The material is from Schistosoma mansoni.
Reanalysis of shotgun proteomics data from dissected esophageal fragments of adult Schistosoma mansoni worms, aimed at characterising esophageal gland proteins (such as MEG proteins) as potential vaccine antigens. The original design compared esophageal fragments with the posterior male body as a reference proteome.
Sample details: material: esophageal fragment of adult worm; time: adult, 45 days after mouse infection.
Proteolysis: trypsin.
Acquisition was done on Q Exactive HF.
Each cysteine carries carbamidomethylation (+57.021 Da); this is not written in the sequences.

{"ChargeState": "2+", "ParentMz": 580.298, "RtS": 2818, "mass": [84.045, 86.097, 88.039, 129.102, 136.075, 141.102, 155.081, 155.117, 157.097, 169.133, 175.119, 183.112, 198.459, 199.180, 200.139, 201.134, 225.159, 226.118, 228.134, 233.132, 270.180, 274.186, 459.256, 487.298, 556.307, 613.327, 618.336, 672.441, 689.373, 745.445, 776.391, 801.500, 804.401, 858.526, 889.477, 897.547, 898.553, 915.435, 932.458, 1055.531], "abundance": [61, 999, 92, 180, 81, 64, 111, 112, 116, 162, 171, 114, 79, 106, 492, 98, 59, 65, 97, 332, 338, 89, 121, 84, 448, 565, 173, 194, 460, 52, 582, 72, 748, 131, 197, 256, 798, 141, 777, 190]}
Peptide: NLQDAMNVVR (confidence 99%)
Calculated monoisotopic mass: 1158.5815 Da; Intensity explained: 44%; Cleavages seen: 7 of 9; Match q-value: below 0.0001; Protein: T-complex protein 1 subunit gamma (A0A3Q0KEY1); Species: Schistosoma mansoni
Peak identities: immonium Q-NH3 at 84.045 | immonium L/I at 86.097 | immonium D at 88.039 | y1 at 175.119 | a2 at 200.139 | b2 at 228.134 | y2 at 274.186 | y4 at 487.298 | y5 at 618.336 | y6 at 689.373 | y7 at 804.401 | y8-NH3 at 915.435 | y8 at 932.458